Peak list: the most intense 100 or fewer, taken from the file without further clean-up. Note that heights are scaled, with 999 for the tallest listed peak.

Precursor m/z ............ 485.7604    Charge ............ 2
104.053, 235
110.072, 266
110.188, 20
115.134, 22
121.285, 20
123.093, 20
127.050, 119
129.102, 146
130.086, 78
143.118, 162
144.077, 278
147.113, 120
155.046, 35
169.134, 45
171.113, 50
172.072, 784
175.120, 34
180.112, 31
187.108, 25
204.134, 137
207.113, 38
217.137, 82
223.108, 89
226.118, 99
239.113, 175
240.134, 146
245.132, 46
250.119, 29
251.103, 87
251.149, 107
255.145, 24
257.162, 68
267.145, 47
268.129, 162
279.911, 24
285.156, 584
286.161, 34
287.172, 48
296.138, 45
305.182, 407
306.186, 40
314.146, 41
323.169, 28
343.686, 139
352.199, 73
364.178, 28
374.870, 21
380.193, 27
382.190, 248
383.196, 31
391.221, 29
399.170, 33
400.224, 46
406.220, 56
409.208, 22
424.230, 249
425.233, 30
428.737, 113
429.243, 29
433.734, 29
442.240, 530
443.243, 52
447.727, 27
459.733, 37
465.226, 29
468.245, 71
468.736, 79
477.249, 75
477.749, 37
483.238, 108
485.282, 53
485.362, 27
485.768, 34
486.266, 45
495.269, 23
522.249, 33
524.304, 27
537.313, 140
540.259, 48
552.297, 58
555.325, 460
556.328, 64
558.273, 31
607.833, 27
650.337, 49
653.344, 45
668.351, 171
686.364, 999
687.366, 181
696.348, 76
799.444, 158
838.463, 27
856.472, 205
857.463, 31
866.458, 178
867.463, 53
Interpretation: NGLMLHTGK 0.99
Modifications: none
Elemental formula: C41H71N13O12S
Calculated mass: 969.5066 Da
Precursor mass error: -0.3 ppm
Explained peaks: 104.053 = imm. M, 110.072 = imm. H, 129.102 = y1-H2O+, 130.086 = y1-NH3+, 143.118 = int. GL-CO, 144.077 = a2+, 147.113 = y1+, 155.046 = b2-NH3+, 171.113 = int. GL, 172.072 = b2+, 187.108 = y2-NH3+, 204.134 = y2+, 217.137 = int. LM-CO, 239.113 = int. HT, 245.132 = int. LM, 251.149 = int. LH, 257.162 = a3+, 267.145 = b3-H2O+, 268.129 = b3-NH3+, 285.156 = b3+, 286.161 = b3+ M+1, 287.172 = y3-H2O+, 296.138 = int. HTG, 305.182 = y3+, 306.186 = y3+ M+1, 343.686 = y6++, 352.199 = int. LHT, 382.190 = int. MLH, 383.196 = int. MLH M+1, 391.221 = y7-H2O++, 399.170 = b4-NH3+, 400.224 = y7++, 424.230 = y4-H2O+, 425.233 = y4-H2O+ M+1, 428.737 = y8++, 429.243 = y8++ M+1, 442.240 = y4+, 443.243 = y4+ M+1, 477.249 = prec-NH3++, 477.749 = prec-NH3++ M+1, 483.238 = int. MLHT, 537.313 = y5-H2O+, 555.325 = y5+, 556.328 = y5+ M+1, 668.351 = y6-H2O+, 686.364 = y6+, 687.366 = y6+ M+1, 799.444 = y7+, 838.463 = y8-H2O+, 856.472 = y8+

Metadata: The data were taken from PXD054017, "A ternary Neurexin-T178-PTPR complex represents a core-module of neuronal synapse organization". Organisms in this study: Mus musculus and Rattus norvegicus. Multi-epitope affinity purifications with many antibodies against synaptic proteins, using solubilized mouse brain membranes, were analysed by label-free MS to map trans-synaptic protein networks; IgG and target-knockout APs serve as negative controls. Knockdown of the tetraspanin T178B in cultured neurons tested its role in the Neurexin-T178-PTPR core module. Digestion of the proteins employed trypsin.